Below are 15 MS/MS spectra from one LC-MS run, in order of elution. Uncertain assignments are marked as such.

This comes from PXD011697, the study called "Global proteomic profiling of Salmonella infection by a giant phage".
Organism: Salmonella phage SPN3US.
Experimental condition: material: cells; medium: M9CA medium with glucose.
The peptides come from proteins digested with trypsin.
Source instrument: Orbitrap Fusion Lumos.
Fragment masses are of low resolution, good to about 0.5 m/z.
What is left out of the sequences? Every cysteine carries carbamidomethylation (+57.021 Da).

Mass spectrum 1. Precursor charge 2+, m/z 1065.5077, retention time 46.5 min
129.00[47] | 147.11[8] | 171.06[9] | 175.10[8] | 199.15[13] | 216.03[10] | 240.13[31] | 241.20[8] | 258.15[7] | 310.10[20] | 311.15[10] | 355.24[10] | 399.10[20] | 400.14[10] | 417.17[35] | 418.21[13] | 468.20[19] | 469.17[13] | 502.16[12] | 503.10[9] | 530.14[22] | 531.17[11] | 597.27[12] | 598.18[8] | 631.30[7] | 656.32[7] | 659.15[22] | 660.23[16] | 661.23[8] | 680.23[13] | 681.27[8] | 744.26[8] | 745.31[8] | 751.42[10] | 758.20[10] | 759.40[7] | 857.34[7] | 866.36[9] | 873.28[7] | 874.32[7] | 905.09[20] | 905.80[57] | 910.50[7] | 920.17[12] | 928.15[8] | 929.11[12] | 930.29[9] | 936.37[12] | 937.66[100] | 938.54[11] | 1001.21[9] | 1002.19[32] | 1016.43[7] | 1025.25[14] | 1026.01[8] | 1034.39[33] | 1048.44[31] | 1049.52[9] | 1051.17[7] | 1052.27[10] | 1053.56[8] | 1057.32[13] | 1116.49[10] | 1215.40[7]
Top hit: EKPTW[Dioxidation]LEVDAGKM[Oxidation]EGTYK 0.35; something else 0.65
Ions assigned:
- y(1)-H2O, 129.00
- b(2)-H2O, 240.13
- y(2), 310.10
- y(4), 468.20
- y(5), 597.27
- b(3), 355.24
- y(17)++, 1001.21
- y(6), 744.26
- y(1), 147.11
- b(2), 258.15
- b(5)-H2O, 656.32

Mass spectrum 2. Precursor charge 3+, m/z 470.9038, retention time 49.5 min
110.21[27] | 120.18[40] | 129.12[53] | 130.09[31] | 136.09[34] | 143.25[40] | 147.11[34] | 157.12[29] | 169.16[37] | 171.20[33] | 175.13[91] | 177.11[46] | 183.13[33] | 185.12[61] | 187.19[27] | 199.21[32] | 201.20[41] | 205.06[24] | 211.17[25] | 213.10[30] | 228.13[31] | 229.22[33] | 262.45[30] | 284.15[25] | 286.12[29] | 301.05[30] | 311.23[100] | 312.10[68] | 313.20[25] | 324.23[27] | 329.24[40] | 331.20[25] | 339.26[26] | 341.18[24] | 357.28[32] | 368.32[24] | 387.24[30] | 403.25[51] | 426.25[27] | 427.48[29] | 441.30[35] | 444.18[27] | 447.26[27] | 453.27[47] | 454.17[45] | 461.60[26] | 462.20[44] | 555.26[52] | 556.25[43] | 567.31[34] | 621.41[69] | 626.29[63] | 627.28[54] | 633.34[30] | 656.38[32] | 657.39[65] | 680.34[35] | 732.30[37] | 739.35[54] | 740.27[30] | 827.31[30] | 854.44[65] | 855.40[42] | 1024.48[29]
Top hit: IN[Deamidated]SAGLDLANEHR 0.75; INSAGLDLAN[Deamidated]EHR 0.05; something else 0.20
The site of the modification is ambiguous.
Ions assigned for the leading candidate:
- y(1), 175.13
- y(7), 854.44
- y(5), 626.29
- y(6), 739.35
- y(4), 555.26
- y(7) isotope, 855.40
- a(2), 201.20
- y(3), 441.30
- b(2), 229.22
- y(6) isotope, 740.27
- b(4), 387.24
- y(1)-H2O, 157.12
- y(9), 1024.48
- b(5)-H2O, 426.25
- immonium H, 110.21
- b(5), 444.18
- b(2)-H2O, 211.17

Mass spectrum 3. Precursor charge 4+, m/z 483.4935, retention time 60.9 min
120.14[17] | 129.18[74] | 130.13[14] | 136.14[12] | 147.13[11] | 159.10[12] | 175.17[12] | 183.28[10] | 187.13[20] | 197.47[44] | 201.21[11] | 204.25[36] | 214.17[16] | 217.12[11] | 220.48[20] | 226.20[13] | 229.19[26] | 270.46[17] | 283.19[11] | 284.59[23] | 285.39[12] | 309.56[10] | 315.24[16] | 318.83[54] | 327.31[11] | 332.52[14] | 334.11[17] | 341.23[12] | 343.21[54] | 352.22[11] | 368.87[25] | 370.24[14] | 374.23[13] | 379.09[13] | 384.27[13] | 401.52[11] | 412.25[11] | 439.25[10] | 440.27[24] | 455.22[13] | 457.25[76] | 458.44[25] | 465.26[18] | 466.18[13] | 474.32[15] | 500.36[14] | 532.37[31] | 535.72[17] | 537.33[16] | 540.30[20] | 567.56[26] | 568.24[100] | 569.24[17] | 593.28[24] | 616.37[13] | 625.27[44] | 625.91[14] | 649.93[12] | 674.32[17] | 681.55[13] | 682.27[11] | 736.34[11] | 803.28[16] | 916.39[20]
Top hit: GREPQLDAM[Oxidation]LEHYGIKG via the M+1 peak 0.99
Chemical formula: C83H132N24O27S; Calculated monoisotopic mass: 1928.9414 Da; Order not fixed by the main ion series: G1-R2, Q5-L6, D7-A8, G14-I15, K16-G17
Ions assigned:
- b(5) or y(10)++, 568.24
- b(3), 343.21
- y(11)++ or y(16)+++, 625.27
- y(2), 204.25
- y(9)++, 532.37
- b(4), 440.27
- y(8), 916.39
- y(6), 674.32
- y(7), 803.28
- y(5), 537.33
- a(3), 315.24
- b(2), 214.17
- b(6), 681.55
- y(4), 374.23
- b(6)++, 341.23
- immonium Y, 136.14

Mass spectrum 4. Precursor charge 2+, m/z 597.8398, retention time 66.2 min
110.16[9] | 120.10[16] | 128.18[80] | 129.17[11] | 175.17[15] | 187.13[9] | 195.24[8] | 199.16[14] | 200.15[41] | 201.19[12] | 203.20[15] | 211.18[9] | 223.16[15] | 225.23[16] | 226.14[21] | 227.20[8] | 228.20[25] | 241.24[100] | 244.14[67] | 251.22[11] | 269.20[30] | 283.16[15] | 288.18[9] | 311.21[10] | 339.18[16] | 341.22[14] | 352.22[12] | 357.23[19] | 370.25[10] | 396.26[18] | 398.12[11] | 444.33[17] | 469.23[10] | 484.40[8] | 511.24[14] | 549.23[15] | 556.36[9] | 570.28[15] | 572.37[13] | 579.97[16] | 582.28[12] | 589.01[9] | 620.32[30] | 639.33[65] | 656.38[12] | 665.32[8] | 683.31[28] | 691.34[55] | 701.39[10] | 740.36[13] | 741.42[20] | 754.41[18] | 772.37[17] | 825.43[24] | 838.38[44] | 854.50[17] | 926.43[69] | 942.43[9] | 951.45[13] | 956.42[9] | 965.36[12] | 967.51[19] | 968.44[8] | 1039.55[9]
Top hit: [Acetyl]-LLTADPNALPK 0.80; something else 0.20
Ions assigned:
- a(2), 241.24
- a(1), 128.18
- y(9), 926.43
- y(2), 244.14
- y(6), 639.33
- b(8), 838.38
- b(2), 269.20
- y(8), 825.43
- y(2)-H2O, 226.14
- y(3), 357.23
- y(7), 754.41
- y(3)-H2O, 339.18
- b(9), 951.45
- b(3)-H2O, 352.22
- b(2)-H2O, 251.22
- b(3), 370.25
- y(10), 1039.55
- prec-H2O++, 589.01
- b(5), 556.36

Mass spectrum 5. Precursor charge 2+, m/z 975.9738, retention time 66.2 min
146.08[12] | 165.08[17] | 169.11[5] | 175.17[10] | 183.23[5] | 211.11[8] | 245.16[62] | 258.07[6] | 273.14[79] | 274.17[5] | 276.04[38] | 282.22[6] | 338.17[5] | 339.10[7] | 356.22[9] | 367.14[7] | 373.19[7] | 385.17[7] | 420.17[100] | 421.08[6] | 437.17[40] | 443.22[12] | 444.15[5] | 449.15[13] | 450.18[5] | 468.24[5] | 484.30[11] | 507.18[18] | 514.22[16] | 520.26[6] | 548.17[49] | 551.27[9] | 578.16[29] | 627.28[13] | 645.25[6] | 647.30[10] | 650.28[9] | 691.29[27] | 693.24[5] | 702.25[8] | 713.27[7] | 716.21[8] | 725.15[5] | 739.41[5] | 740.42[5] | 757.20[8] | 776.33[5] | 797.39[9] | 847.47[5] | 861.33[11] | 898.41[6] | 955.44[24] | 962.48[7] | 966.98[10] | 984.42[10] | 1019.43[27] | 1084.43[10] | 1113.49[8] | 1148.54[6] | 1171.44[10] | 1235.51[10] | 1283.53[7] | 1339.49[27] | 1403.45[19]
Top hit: [Acetyl]-VFMQPASEGTGIIAGGAM[Oxidation]R 0.90
Chemical formula: C83H135N23O27S2; Calculated monoisotopic mass: 1949.9339 Da; Order not fixed by the main ion series: V1-M3, G11-I12, G16-M18
Ions assigned:
- b(3), 420.17
- b(4), 548.17
- y(6), 578.16
- y(11), 1019.43
- y(7), 691.29
- y(5), 507.18
- b(5)-H2O, 627.28
- y(9), 861.33
- prec-H2O++, 966.98
- y(13), 1235.51
- y(1), 175.17
- y(15)++, 702.25
- b(6), 716.21
- y(10), 962.48
- a(4), 520.26
- y(12), 1148.54
- b(3) isotope, 421.08
- b(5), 645.25
- y(4), 450.18
- y(15)-H2O++, 693.24

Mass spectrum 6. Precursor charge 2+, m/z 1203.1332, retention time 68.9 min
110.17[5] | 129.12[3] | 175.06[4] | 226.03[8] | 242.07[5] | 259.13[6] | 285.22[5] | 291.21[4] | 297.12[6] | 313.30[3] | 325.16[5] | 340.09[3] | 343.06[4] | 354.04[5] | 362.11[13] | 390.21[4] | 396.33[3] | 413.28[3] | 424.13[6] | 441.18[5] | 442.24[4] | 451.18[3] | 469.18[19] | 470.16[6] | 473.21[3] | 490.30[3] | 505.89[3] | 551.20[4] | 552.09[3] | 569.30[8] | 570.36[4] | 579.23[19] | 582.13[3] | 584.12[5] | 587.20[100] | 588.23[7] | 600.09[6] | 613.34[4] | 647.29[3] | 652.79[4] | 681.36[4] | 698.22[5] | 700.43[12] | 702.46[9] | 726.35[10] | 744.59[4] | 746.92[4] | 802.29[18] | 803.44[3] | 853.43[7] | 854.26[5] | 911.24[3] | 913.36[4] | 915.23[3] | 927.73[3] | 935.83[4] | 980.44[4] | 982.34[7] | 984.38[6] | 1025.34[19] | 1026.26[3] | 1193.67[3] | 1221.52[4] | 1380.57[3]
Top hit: [Delta:H(2)C(2)]-SQTVHFQGNPVTVANVIPQAGSK 0.80; something else 0.20
Ions assigned:
- y(6), 587.20
- b(5), 579.23
- b(9), 1025.34
- y(4), 362.11
- y(7), 700.43
- b(6), 726.35
- b(13)-H2O++, 702.46
- y(6)-H2O, 569.30
- y(6) isotope, 588.23
- b(4)-H2O, 424.13
- y(10), 984.38
- b(3)-H2O, 325.16
- immonium H, 110.17
- a(6), 698.22
- b(2), 242.07
- y(3), 291.21
- b(11), 1221.52
- y(9), 913.36
- b(3), 343.06
- a(5), 551.20
- b(9) isotope, 1026.26
- b(8), 911.24
- y(5)-NH3, 473.21
- y(1)-H2O, 129.12
- y(5), 490.30
- y(14), 1380.57

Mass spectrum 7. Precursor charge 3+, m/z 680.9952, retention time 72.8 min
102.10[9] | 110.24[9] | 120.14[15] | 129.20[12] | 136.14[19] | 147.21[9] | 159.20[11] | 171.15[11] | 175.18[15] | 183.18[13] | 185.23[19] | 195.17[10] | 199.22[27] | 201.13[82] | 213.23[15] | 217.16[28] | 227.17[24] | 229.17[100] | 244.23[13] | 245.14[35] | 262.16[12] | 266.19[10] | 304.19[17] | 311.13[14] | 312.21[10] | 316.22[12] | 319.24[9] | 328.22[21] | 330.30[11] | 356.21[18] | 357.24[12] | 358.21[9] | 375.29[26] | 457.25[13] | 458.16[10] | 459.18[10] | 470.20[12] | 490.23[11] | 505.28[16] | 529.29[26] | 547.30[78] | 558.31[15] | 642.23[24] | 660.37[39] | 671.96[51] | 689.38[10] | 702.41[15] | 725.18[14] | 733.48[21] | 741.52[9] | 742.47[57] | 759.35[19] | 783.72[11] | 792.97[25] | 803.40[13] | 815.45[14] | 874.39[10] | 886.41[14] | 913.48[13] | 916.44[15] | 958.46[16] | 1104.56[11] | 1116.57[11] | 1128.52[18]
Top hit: no peptide assigned

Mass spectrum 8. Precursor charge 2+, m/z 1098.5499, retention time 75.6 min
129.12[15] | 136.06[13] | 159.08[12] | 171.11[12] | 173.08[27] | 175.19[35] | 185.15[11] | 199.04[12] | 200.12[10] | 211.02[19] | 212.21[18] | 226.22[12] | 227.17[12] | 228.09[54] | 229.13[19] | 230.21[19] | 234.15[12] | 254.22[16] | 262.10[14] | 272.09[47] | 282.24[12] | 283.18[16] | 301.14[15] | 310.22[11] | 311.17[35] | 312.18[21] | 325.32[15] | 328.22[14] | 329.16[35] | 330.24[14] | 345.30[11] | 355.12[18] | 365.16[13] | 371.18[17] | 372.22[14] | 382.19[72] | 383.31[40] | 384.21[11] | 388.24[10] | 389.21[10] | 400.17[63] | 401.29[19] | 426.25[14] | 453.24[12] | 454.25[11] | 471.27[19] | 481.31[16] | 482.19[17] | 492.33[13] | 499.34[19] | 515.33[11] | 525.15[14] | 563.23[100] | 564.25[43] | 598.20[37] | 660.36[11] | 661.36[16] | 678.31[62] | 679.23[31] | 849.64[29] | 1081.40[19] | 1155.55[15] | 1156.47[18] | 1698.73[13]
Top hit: VQTAVPGTSTVSQFDN[Deamidated]AFGIR 0.98
Chemical formula: C96H150N26O33; Calculated monoisotopic mass: 2195.0859 Da; Protein's organism: Salmonella phage; Order not fixed by the main ion series: V1-Q2, P6-V11, S12-D15, G19-I20
Ions assigned:
- y(5), 563.23
- b(4)-H2O, 382.19
- b(4), 400.17
- y(6), 678.31
- b(2), 228.09
- y(5) isotope, 564.25
- b(3), 329.16
- b(3)-H2O, 311.17
- y(1), 175.19
- y(6) isotope, 679.23
- y(16)++, 849.64
- b(5), 499.34
- a(5), 471.27
- b(4) isotope, 401.29
- b(2)-NH3, 211.02
- b(5)-NH3, 482.19
- b(5)-H2O, 481.31
- y(6)-NH3, 661.36
- a(3), 301.14
- y(10), 1155.55
- y(3)-NH3, 328.22
- y(4), 492.33
- y(3), 345.30
- y(6)-H2O, 660.36

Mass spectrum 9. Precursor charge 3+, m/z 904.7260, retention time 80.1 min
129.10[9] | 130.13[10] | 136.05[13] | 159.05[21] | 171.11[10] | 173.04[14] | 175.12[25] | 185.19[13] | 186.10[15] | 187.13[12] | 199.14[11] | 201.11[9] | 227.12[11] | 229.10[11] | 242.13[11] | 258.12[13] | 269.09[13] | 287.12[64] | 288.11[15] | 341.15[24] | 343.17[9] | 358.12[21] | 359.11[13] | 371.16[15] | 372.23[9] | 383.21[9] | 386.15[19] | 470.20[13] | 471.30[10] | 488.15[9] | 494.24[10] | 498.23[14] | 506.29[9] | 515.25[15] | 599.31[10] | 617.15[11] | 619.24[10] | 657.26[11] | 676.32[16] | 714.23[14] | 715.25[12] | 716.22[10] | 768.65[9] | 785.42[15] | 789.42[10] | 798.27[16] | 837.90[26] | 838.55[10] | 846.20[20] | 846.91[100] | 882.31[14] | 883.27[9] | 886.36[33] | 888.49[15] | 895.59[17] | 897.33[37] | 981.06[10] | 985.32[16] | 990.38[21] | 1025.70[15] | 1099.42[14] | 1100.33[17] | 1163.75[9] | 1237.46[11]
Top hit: DGNVEFAWTPN[Deamidated]ENHDVTAGYGFDR 0.70; DGNVEFAWTPNEN[Deamidated]HDVTAGYGFDR 0.25
The site of the modification is ambiguous.
Ions assigned for the leading candidate:
- y(15)++, 846.91
- b(3), 287.12
- y(16)++, 897.33
- y(8), 886.36
- y(1), 175.12
- immonium W, 159.05
- y(17)++, 990.38
- b(4), 386.15
- y(10) or b(10)-NH3, 1100.33
- y(12)++, 676.32
- y(9), 985.32
- b(5), 515.25
- y(7), 785.42
- y(6), 714.23
- b(2), 173.04
- y(19)++ or b(10)-H2O, 1099.42
- b(5)-NH3, 498.23
- b(3)-H2O, 269.09
- immonium Y, 136.05
- y(11), 1237.46
- y(5), 657.26
- y(4), 494.24
- y(11)++, 619.24

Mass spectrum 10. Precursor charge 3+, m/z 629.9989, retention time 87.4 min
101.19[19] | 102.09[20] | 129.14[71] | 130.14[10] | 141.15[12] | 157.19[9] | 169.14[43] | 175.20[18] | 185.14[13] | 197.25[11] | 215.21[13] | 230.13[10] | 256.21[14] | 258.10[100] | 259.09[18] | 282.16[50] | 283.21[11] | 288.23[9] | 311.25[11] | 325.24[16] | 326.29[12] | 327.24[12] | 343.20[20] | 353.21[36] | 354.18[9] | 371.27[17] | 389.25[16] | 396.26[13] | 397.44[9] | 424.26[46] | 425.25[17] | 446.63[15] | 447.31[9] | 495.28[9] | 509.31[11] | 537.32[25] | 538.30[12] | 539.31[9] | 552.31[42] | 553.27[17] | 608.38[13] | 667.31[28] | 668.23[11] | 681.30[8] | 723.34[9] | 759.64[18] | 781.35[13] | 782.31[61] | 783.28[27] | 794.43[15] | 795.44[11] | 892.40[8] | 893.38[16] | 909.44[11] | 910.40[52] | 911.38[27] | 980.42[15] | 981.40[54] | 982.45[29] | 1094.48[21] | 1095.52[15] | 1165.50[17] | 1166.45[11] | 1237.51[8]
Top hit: GAEIPALAALAQN[Deamidated]DYTIR 0.80; GAEIPALAALAQ[Deamidated]NDYTIR 0.20
The site of the modification is ambiguous.
Protein's organism: Salmonella phage
Ions assigned for the leading candidate:
- b(3), 258.10
- b(2), 129.14
- y(6), 782.31
- y(8), 981.40
- y(7), 910.40
- y(4), 552.31
- y(8) isotope, 982.45
- y(5), 667.31
- y(7) isotope, 911.38
- y(6) isotope, 783.28
- y(9), 1094.48
- a(4), 343.20
- y(14)++, 759.64
- y(1), 175.20
- y(4) isotope, 553.27
- y(10), 1165.50
- b(4) or y(3)-H2O, 371.27
- y(3), 389.25
- y(7)-NH3, 893.38
- b(9), 794.43
- y(9) isotope, 1095.52
- y(10) isotope, 1166.45
- y(5) isotope, 668.23
- a(3), 230.13
- b(8), 723.34
- y(2), 288.23
- y(7)-H2O, 892.40

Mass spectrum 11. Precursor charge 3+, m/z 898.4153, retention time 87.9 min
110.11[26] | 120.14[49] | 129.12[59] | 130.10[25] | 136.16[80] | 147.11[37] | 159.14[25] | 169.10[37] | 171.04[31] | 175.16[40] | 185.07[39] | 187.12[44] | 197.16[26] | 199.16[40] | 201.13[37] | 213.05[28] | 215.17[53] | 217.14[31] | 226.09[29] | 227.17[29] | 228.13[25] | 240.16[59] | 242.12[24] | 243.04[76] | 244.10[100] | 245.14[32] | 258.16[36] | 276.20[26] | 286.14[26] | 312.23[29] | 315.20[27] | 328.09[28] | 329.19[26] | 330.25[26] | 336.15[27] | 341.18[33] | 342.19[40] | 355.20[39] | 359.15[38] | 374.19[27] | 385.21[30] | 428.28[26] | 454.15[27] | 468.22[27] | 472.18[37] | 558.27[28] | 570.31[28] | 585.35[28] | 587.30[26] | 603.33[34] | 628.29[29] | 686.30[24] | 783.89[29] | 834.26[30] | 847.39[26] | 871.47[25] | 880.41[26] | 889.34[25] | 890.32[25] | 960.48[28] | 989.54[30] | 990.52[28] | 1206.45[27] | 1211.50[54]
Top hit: IIM[Oxidation]QTLDELGYDVADAADNGPDDPK via the M+1 peak 0.80; IIM[Oxidation]QTLDELGYDVADAADN[Deamidated]GPDDPK 0.10
Deamidation and a 13C precursor both add about 1 Da.
Ions assigned for the leading candidate:
- y(2), 244.10
- immonium Y, 136.16
- y(1)-H2O, 129.12
- a(2), 199.16
- y(3), 359.15
- y(1), 147.11
- b(5), 603.33
- y(2)-H2O, 226.09
- y(6), 628.29
- b(8), 960.48
- b(5)-H2O, 585.35
- b(3), 374.19
- b(15)++, 847.39
- y(5)++, 286.14

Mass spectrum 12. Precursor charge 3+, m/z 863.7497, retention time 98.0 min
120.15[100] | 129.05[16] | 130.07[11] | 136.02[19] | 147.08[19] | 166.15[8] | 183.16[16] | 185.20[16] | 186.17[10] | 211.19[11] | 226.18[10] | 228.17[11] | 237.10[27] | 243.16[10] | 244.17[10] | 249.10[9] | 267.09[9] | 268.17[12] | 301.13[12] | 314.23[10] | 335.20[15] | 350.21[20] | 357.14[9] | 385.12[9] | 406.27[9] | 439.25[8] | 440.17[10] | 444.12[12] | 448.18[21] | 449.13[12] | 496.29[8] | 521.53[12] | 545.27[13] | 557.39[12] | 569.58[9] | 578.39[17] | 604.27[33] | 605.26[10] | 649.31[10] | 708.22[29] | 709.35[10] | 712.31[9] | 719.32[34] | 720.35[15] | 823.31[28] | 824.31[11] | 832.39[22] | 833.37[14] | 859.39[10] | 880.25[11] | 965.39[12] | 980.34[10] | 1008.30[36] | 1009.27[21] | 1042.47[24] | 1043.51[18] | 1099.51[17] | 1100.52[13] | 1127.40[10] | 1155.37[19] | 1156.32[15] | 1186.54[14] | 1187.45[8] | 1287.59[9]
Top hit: DRGDTYN[Deamidated]GQFFTSGPLIDGVLGMK 0.95
Chemical formula: C114H173N29O38S; Calculated monoisotopic mass: 2588.2217 Da; Order not fixed by the main ion series: D1-D4, N7-G8, P15-L16, G19-V20, G22-M23
Ions assigned:
- immonium F, 120.15
- b(9), 1008.30
- y(7), 719.32
- y(6), 604.27
- b(6), 708.22
- b(7) or b(15)++, 823.31
- y(10), 1042.47
- y(8), 832.39
- y(4), 448.18
- b(9) isotope, 1009.27
- b(10), 1155.37
- immonium Y, 136.02
- y(1), 147.08
- y(10) isotope, 1043.51
- b(10)++, 578.39
- y(11), 1099.51
- y(1)-H2O, 129.05
- y(3), 335.20
- y(7) isotope, 720.35
- b(10) isotope, 1156.32
- y(12), 1186.54
- y(8) isotope, 833.37
- y(11) isotope, 1100.52
- b(5), 545.27
- b(4), 444.12
- a(3), 301.13
- b(8), 880.25
- a(10), 1127.40
- y(6) isotope, 605.26
- a(9), 980.34
- b(6) isotope, 709.35
- y(13), 1287.59
- y(12) isotope, 1187.45

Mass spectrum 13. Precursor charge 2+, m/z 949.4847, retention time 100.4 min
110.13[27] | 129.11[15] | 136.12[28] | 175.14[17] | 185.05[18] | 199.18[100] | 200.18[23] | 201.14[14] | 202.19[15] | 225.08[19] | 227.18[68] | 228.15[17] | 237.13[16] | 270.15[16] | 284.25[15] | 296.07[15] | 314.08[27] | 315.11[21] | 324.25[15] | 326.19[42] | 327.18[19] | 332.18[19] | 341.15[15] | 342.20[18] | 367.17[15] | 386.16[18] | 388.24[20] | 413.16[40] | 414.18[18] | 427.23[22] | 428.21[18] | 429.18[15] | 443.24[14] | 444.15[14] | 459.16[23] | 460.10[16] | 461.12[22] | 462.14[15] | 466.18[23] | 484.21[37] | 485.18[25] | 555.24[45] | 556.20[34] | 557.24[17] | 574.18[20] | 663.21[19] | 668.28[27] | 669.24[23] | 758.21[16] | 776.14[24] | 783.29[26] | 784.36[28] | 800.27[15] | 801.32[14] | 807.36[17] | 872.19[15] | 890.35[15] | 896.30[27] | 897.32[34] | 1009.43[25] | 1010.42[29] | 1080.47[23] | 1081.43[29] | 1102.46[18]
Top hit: LLN[Deamidated]SEEMALLDIAASHVA 0.70; something else 0.30
Ions assigned:
- a(2), 199.18
- b(2), 227.18
- y(6), 555.24
- y(3), 326.19
- y(4), 413.16
- y(5), 484.21
- immonium H, 110.13
- y(9), 896.30
- a(3), 314.08
- y(7), 668.28
- y(8), 783.29
- y(10), 1009.43
- y(11), 1080.47
- y(5)-H2O, 466.18
- b(3), 342.20
- b(3)-H2O, 324.25
- b(8)-NH3, 872.19
- b(7)-H2O, 800.27

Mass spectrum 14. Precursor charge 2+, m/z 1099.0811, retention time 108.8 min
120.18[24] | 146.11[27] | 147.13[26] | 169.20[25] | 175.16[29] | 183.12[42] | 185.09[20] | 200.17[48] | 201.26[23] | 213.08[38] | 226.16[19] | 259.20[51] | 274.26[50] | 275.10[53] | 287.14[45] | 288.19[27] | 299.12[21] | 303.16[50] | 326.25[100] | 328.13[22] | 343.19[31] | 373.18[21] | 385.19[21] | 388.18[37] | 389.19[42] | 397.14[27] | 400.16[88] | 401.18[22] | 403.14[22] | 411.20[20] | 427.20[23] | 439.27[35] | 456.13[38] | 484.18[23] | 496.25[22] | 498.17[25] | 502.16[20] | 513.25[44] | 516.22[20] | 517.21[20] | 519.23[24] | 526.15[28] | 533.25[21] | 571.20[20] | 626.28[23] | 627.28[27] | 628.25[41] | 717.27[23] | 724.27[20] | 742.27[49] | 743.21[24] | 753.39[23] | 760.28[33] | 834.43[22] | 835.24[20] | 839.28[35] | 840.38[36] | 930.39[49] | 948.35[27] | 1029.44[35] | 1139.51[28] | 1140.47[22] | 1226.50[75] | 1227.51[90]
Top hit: [Delta:H(2)C(2)]-EFPIDLGQEIVAVNLGSDVR 0.90
Calculated monoisotopic mass: 2196.1426 Da; Protein's organism: Salmonella phage; Order not fixed by the main ion series: E1-F2, L6-I10, A12-V13, N14-L15, G16-S17
Ions assigned:
- b(3), 400.16
- a(2), 275.10
- y(2), 274.26
- b(2), 303.16
- y(9), 930.39
- b(4), 513.25
- y(3), 389.19
- b(5), 628.25
- y(10), 1029.44
- y(7), 760.28
- y(1), 175.16
- immonium F, 120.18
- b(3) isotope, 401.18
- y(5), 533.25
- y(5)-NH3, 516.22

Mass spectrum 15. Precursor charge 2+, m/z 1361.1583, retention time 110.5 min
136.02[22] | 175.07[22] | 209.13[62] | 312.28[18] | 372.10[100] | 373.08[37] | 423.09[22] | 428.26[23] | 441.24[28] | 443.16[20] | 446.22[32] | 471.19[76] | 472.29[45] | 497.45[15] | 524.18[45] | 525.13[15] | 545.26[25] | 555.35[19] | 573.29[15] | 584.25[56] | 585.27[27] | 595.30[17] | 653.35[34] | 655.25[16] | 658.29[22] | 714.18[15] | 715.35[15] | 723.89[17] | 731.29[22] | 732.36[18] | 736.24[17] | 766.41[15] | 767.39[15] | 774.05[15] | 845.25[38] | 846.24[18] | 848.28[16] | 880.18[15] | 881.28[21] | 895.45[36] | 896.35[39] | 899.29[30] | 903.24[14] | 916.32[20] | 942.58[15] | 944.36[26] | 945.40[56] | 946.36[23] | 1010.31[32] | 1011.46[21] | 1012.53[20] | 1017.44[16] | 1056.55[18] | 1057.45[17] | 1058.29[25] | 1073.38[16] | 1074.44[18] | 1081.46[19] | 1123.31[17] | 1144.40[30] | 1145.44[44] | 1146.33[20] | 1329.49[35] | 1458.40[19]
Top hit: AHYVLM[Oxidation]N[Deamidated]VEAPQEVIDELETTFR 0.90
Chemical formula: C120H185N29O41S; Calculated monoisotopic mass: 2720.3003 Da; Order not fixed by the main ion series: A1-H2, N7-V8, P11-I15, T21-F22
Ions assigned:
- b(3), 372.10
- b(4), 471.19
- b(2), 209.13
- b(5), 584.25
- b(8), 945.40
- y(4), 524.18
- b(10), 1145.44
- b(3) isotope, 373.08
- y(7), 895.45
- y(5), 653.35
- y(8), 1010.31
- b(5) isotope, 585.27
- b(8) isotope, 946.36
- immonium Y, 136.02
- y(3), 423.09
- y(1), 175.07
- b(6), 731.29
- y(8) isotope, 1011.46
- b(10) isotope, 1146.33
- a(4), 443.16
- b(9), 1074.44
- b(9)-H2O, 1056.55
- y(4) isotope, 525.13
- y(6), 766.41